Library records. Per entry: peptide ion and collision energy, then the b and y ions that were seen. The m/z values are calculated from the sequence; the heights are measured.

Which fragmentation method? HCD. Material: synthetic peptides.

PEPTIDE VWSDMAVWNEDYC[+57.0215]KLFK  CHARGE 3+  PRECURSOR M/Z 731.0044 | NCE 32
1402.6460 | 100 "y10",
286.1550 | 80 "b2",
1216.5667 | 67 "y9",
953.4291 | 53 "y15++",
147.1128 | 41 "y1",
701.8267 | 40 "y10++",
294.1812 | 38 "y2",
973.4811 | 31 "y7",
1102.5238 | 31 "y8",
751.3608 | 31 "y11++",
858.4542 | 29 "y6",
695.3909 | 23 "y5",
690.2916 | 21 "b6",
786.8794 | 20 "y12++",
1501.7144 | 20 "y11",
852.3997 | 19 "y13++",
407.2653 | 18 "y3",
1046.4688 | 11 "y16++",
909.9131 | 11 "y14++",
535.3602 | 10 "y4",
488.2140 | 10 "b4",
1572.7516 | 9 "y12",
608.7870 | 8 "y9++",
204.1363 | 5 "y3++",
487.2442 | 4 "y7++",
429.7307 | 4 "y6++"

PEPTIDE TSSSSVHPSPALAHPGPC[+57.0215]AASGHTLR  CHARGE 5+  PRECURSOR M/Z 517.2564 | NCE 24
612.3011 | 100 "y12++",
189.0870 | 87 "b2",
632.9881 | 83 "y19+++",
505.2513 | 78 "b16+++",
408.5365 | 43 "y12+++",
571.6265 | 29 "y17+++",
670.3631 | 18 "y6",
454.2228 | 16 "y13+++",
678.6744 | 13 "y20+++",
680.8306 | 9 "y13++",
563.7747 | 7 "y11++",
856.9361 | 7 "y17++",
389.2507 | 7 "y3",
335.6852 | 6 "y6++",
600.6371 | 6 "y18+++",
680.3362 | 5 "b14++",
638.3038 | 5 "b20+++",
583.3311 | 5 "y5",
535.2640 | 5 "y10++",
741.4002 | 5 "y7",
263.6584 | 5 "y4++",
343.6588 | 4 "b7++",
453.8932 | 4 "b14+++",
539.2756 | 3 "y16+++",
292.1692 | 3 "y5++",
406.7223 | 3 "y8++",
175.1190 | 2 "y1"

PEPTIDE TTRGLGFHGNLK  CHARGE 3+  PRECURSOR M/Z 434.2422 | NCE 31
521.2649 | 100 "b10++",
733.3992 | 76 "b7",
431.2613 | 56 "y4",
586.3307 | 55 "b6",
284.6637 | 45 "y5++",
464.2434 | 42 "b9++",
147.1128 | 30 "y1",
568.3202 | 29 "y5",
435.7327 | 27 "b8++",
577.8069 | 12 "b11++",
260.1969 | 10 "y2",
529.3093 | 7 "b5",
374.2398 | 6 "y3",
358.1979 | 6 "y6++",
600.3358 | 6 "y11++",
715.3886 | 5 "y6",
772.4100 | 5 "y7",
359.2037 | 4 "b3",
870.4581 | 4 "b8",
416.2252 | 3 "b4",
386.7086 | 3 "y7++",
203.1026 | 2 "b2",
549.8120 | 1 "y10++",
1041.5225 | 1 "b10",
471.7614 | 1 "y9++",
927.4796 | 1 "b9"

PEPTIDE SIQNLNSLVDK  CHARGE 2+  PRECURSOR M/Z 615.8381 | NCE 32
902.4942 | 100 "y8",
1030.5527 | 94 "y9",
675.3672 | 89 "y6",
262.1397 | 73 "y2",
201.1234 | 64 "b2",
788.4512 | 50 "y7",
361.2082 | 46 "y3",
561.3243 | 44 "y5",
147.1128 | 36 "y1",
474.2922 | 22 "y4",
329.1819 | 22 "b3",
443.2249 | 12 "b4",
556.3090 | 11 "b5",
515.7800 | 8 "y9++",
670.3519 | 4 "b6",
338.1872 | 3 "y6++",
394.7292 | 3 "y7++",
572.3220 | 3 "y10++",
969.5364 | 3 "b9"

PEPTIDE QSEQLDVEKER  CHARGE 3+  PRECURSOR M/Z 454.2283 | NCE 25
444.7429 | 100 "y7++",
388.2009 | 62 "y6++",
330.6874 | 44 "y5++",
508.7722 | 44 "y8++",
616.8095 | 39 "y10++",
561.2991 | 31 "y4",
573.2935 | 28 "y9++",
775.3945 | 23 "y6",
660.3675 | 19 "y5",
432.2565 | 18 "y3",
345.1405 | 12 "b3",
175.1190 | 8 "y1",
304.1616 | 7 "y2",
216.6319 | 4 "y3++",
216.0979 | 4 "b2",
888.4785 | 3 "y7",
281.1532 | 3 "y4++"